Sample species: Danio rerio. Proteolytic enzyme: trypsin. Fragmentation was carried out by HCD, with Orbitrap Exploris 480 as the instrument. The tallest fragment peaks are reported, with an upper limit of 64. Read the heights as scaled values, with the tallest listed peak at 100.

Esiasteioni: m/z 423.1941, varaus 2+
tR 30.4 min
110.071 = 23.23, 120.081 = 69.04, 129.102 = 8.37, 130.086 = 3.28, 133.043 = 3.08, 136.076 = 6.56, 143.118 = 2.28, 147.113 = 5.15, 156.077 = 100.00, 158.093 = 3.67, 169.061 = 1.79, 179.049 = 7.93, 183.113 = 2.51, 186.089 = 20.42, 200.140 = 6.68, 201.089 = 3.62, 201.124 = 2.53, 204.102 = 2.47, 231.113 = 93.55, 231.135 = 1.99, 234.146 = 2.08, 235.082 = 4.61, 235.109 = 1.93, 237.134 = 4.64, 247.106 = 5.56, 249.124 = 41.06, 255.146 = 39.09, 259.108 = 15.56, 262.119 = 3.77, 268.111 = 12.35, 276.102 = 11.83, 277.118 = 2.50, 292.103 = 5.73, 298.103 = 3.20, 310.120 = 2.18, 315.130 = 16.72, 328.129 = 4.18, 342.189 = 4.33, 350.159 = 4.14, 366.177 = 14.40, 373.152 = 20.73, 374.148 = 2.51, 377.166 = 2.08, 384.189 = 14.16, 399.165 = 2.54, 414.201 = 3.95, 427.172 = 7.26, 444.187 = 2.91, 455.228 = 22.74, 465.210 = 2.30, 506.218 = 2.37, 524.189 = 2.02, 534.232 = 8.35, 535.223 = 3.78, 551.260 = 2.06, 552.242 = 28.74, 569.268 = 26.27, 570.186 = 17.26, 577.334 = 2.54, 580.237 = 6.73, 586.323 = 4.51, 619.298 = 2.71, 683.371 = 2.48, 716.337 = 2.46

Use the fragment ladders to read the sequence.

Converting the precursor at m/z 423.1941 (2+) to neutral mass gives 844.374 Da.

The y ions, taken from the C-terminus, build up from water plus a proton (19.018):
y1 156.077: +137.059 = H
y2 255.146: +99.069 = V
y3 384.189: +129.043 = E
y4 455.228: +71.039 = A
y5 569.268: +114.040 = N
y6 716.337: +147.069 = F
From the end of the y ladder to the whole peptide (MH+): 129.04 = E

The matching sequence is EFNAEVH, which has a calculated mass of 844.372 Da.

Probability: 99%
Fragment annotation: {"y(1)": 156.077, "y(2)": 255.146, "y(3)": 384.189, "y(4)": 455.228, "y(5)": 569.268, "y(6)": 716.337, "b(2)": 277.118, "y(2)-H2O": 237.134, "y(3)-H2O": 366.177, "y(5)-H2O": 551.260, "y(5)-NH3": 552.242, "y(6)-NH3 2+": 350.159, "b(2)-H2O": 259.108, "b(3)-H2O": 373.152, "b(4)-H2O": 444.187, "a(2)": 249.124, "internal-NA-CO": 158.093, "internal-NA": 186.089, "internal-AE": 201.089, "internal-FN": 262.119, "internal-NAE": 315.130, "internal-NAEV": 414.201, "immonium H": 110.071, "immonium F": 120.081}